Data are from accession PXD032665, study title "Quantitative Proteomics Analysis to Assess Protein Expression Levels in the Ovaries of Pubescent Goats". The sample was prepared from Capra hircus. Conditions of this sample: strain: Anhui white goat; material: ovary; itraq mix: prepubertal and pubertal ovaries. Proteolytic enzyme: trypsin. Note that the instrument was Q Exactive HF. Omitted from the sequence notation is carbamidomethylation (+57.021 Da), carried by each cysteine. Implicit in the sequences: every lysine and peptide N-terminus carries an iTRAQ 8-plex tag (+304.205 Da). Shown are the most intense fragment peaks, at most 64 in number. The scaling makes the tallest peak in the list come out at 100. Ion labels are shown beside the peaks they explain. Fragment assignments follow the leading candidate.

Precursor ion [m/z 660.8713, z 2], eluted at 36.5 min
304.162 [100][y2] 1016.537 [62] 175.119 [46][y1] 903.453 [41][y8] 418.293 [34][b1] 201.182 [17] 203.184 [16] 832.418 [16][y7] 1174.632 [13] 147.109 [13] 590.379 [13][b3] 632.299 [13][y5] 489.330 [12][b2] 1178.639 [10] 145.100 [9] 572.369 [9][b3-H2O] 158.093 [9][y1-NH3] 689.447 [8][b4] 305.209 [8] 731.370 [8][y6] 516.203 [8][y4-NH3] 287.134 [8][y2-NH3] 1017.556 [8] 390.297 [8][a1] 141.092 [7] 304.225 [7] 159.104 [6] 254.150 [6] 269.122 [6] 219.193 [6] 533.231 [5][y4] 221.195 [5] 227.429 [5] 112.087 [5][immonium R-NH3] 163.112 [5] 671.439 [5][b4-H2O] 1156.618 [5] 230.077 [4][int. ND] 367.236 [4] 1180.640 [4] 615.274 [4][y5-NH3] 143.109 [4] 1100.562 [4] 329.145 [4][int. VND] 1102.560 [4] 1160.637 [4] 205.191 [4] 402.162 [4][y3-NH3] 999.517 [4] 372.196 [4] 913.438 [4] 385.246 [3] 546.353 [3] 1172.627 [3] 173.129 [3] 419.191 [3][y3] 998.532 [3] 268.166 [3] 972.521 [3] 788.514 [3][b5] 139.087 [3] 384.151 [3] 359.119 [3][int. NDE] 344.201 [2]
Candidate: LATVVNDER
Estimated confidence: 0.99
PTMs: only the fixed ones | Elemental formula: C49[13C]7H97N16[15N]O19 | Error: -5.4 ppm | Bond coverage: 8 of 8 | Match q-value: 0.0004 | Neutral mass: 1319.728 Da | Order taken from the database: none